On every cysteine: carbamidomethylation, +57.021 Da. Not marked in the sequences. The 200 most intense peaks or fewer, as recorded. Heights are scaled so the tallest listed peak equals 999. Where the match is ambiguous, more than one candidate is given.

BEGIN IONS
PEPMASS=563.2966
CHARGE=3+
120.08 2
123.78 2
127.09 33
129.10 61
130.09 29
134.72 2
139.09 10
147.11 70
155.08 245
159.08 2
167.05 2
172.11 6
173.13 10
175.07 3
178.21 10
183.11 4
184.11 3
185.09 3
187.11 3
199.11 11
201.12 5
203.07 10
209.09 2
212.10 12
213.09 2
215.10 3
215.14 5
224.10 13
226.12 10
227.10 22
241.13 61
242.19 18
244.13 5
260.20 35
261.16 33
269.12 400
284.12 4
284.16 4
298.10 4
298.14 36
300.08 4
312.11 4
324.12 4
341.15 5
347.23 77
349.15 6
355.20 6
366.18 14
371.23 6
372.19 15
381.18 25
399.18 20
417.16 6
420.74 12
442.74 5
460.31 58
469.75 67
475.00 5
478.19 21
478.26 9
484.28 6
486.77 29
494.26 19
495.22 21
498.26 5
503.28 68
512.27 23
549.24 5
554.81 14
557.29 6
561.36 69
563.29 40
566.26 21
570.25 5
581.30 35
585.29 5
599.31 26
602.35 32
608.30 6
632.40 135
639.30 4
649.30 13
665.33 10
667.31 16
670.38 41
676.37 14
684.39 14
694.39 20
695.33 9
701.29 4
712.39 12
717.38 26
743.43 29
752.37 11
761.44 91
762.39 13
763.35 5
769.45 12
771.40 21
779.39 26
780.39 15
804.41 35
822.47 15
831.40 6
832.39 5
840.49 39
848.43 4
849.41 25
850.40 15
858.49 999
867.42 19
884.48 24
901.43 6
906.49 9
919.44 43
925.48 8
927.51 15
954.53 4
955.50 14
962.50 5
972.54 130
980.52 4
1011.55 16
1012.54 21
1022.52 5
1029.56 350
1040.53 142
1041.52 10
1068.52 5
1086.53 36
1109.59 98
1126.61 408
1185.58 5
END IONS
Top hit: IKLEGEVDSDVLENK
Probability correct: 90%
Other contenders: none
PTMs: none
Molecular formula: C72H122N18O28
Calculated mass: 1686.8676 Da
Explained intensity: 12%
Protein: Gem-associated protein 5-like (LOC113507272, A0A7E5WYK4)
Organism: Trichoplusia ni
Neutral mass: 1686.868 Da
Stretches of unproven order: I1-K2, E4-E6, L12-E13
Peak annotations:
m/z 129.10: y1-H2O
m/z 130.09: y1-NH3
m/z 147.11: y1
m/z 242.19: b2
m/z 244.13: y2-NH3
m/z 261.16: y2
m/z 372.19: y3-H2O
m/z 442.74: b8++
m/z 503.28: y4
m/z 557.29: precursor-H2O+++
m/z 602.35: y5
m/z 667.31: y12++
m/z 670.38: b6
m/z 717.38: y6
m/z 762.39: b14-H2O++
m/z 769.45: b7
m/z 779.39: y14-NH3++
m/z 804.41: y7
m/z 884.48: b8
m/z 901.43: y8-H2O
m/z 919.44: y8
m/z 1068.52: b10-H2O
m/z 1086.53: b10

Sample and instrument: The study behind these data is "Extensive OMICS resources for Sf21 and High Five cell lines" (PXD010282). Species in the dataset: Spodoptera frugiperda and Trichoplusia ni. Experimental condition: strain: High Five; material: cells; extract: tryptic peptides, high pH reversed-phase prefractionated; method: MaxQuant Andromeda peak list, HCD FTMS. Enzyme: trypsin. The peak lists were processed by MaxQuant, which moves fragments of known charge to their 1+ m/z.